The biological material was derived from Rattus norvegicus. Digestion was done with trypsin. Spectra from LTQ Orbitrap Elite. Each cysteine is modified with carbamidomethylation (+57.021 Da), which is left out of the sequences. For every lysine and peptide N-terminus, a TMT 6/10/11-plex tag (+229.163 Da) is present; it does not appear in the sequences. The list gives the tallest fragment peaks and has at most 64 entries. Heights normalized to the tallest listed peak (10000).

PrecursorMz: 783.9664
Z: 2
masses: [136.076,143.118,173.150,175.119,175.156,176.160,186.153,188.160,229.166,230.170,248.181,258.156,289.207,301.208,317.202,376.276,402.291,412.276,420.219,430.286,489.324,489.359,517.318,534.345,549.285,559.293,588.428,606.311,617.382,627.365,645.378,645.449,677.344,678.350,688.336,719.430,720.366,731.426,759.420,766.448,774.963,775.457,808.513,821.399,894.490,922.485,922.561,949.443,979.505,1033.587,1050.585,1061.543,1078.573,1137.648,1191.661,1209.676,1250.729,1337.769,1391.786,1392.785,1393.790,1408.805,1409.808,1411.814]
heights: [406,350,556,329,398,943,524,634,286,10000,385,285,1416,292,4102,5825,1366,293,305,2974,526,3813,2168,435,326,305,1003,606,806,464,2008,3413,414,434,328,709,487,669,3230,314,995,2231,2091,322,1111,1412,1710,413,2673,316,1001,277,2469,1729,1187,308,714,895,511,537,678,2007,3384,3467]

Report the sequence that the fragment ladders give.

A precursor at m/z 783.9664 with charge 2+ means a neutral mass of 1565.918 Da.

y series (read from the C-terminus; start 19.018, water plus a proton):
y1 376.276: +357.258 = K(+229.16)
y2 489.359: +113.083 = L/I
y3 588.428: +99.069 = V
y4 645.449: +57.021 = G
y5 808.513: +163.064 = Y
y6 922.561: +114.048 = N
y8 1137.648: +215.087 = tentatively N + T, or Q + S, order unknown
y9 1250.729: +113.081 = L/I
End of the y ladder to MH+: 316.20 = S with the terminal +229.16

Take a proton (1.007) as the start and read the b series from the N-terminus:
b1 317.202: +316.195 = S with the terminal +229.16
b2 430.286: +113.084 = L/I
b3 517.318: +87.032 = S
b4 645.378: +128.060 = Q
b5 759.420: +114.042 = N
b6 922.485: +163.065 = Y
b7 979.505: +57.020 = G
b8 1078.573: +99.068 = V
b9 1191.661: +113.088 = L/I
How far from the last b ion to MH+ minus water? 357.25 = K(+229.16)

Match = SLSQNYGVLK, mass (calc.) = 1565.918 Da. These steps cannot tell L from I.

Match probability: 99%
Assigned peaks:
Y immonium: 136.076
intact tag: 230.170
a1+: 289.207
b1+: 317.202
y1+: 376.276
a2+: 402.291
b2-H2O+: 412.276
b2+: 430.286
a3+: 489.324
y2+: 489.359
b3+: 517.318
y3+: 588.428
a4+: 617.382
b4-H2O+: 627.365
b4+: 645.378
y4+: 645.449
a5+: 731.426
b5+: 759.420
prec-H2O++: 774.963
prec-NH3++: 775.457
y5+: 808.513
a6+: 894.490
b6+: 922.485
y6+: 922.561
b7+: 979.505
y7-NH3+: 1033.587
a8+: 1050.585
b8-NH3+: 1061.543
b8+: 1078.573
y8+: 1137.648
b9+: 1191.661
y9+: 1250.729